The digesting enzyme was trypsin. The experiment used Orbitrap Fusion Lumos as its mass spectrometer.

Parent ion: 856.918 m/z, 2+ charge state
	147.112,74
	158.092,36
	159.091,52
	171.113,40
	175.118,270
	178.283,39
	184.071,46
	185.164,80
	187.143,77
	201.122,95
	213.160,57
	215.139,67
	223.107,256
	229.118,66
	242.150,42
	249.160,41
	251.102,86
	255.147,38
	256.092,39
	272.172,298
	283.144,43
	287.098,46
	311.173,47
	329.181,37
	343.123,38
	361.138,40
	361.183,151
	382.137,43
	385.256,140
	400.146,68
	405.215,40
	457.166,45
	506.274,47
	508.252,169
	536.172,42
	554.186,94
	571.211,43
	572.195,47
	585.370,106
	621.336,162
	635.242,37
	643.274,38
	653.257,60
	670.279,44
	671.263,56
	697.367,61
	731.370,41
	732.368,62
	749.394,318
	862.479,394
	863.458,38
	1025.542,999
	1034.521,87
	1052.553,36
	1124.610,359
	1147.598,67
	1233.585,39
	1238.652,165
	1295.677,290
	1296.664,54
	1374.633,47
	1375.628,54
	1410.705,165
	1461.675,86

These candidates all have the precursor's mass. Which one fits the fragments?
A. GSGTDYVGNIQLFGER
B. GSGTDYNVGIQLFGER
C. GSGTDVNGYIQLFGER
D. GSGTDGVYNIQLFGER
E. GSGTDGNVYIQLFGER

Option E: GSGTDGNVYIQLFGER. Ion types: b and y; matched: 8 for A, 8 for B, 9 for C, 9 for D and 11 for E.

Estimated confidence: 99%
Peak labels:
158.092  y(1)-NH3
175.118  y(1)
184.071  b(3)-H2O
242.150  int IQ
287.098  int DGN
361.138  int SGTD
361.183  y(3)
400.146  b(5)-H2O
405.215  int YIQ
457.166  b(6)-H2O
508.252  y(4)
571.211  b(7)-H2O
572.195  b(7)-NH3
621.336  y(5)
670.279  b(8)-H2O
671.263  b(8)-NH3
732.368  y(6)-NH3
749.394  y(6)
862.479  y(7)
1025.542  y(8)
1124.610  y(9)
1238.652  y(10)
1295.677  y(11)
1410.705  y(12)